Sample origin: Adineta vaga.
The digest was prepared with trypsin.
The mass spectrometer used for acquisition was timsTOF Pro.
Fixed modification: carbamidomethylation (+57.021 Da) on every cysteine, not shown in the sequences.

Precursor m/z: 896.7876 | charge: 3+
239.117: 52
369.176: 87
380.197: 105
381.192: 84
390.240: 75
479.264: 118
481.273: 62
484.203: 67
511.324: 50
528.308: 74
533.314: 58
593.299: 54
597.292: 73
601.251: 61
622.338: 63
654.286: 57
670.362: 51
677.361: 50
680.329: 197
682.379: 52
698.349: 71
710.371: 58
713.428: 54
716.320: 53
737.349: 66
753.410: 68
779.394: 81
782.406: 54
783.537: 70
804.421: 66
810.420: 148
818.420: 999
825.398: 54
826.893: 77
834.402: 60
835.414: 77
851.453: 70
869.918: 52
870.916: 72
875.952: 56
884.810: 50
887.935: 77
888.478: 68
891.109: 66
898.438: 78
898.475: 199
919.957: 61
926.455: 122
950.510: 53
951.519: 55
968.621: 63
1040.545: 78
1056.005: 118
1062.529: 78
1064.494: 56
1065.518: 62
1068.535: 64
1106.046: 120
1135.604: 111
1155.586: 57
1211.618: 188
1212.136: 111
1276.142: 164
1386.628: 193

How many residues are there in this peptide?
23 residues.

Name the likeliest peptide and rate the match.
HELVSMLEEDELKNAVLCVFANK, 0.99

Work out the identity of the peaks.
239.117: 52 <a2>
369.176: 87 <?>
380.197: 105 <b3>
381.192: 84 <?>
390.240: 75 <?>
479.264: 118 <b4>
481.273: 62 <?>
484.203: 67 <?>
511.324: 50 <?>
528.308: 74 <?>
533.314: 58 <?>
593.299: 54 <?>
597.292: 73 <?>
601.251: 61 <?>
622.338: 63 <?>
654.286: 57 <?>
670.362: 51 <?>
677.361: 50 <?>
680.329: 197 <?>
682.379: 52 <?>
698.349: 71 <?>
710.371: 58 <?>
713.428: 54 <?>
716.320: 53 <?>
737.349: 66 <?>
753.410: 68 <y13++>
779.394: 81 <?>
782.406: 54 <?>
783.537: 70 <?>
804.421: 66 <?>
810.420: 148 <b7>
818.420: 999 <?>
825.398: 54 <b14-H2O++>
826.893: 77 <?>
834.402: 60 <b14++>
835.414: 77 <?>
851.453: 70 <y7>
869.918: 52 <b15++>
870.916: 72 <?>
875.952: 56 <?>
884.810: 50 <?>
887.935: 77 <?>
888.478: 68 <?>
891.109: 66 <p-NH3+++>
898.438: 78 <?>
898.475: 199 <?>
919.957: 61 <?>
926.455: 122 <?>
950.510: 53 <y8>
951.519: 55 <y8 iso1>
968.621: 63 <?>
1040.545: 78 <?>
1056.005: 118 <b18++>
1062.529: 78 <?>
1064.494: 56 <?>
1065.518: 62 <?>
1068.535: 64 <?>
1106.046: 120 <?>
1135.604: 111 <y10>
1155.586: 57 <?>
1211.618: 188 <y21++>
1212.136: 111 <?>
1276.142: 164 <y22++>
1386.628: 193 <?>

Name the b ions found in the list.
b3, b4, b7, b14, b15 and b18.

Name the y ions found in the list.
y7, y8, y10, y13, y21 and y22.

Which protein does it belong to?
ADP-ribosylation factor-like protein 1 (BJG266_LOCUS20385, A0A818W486, Adineta steineri), residues 104 to 126.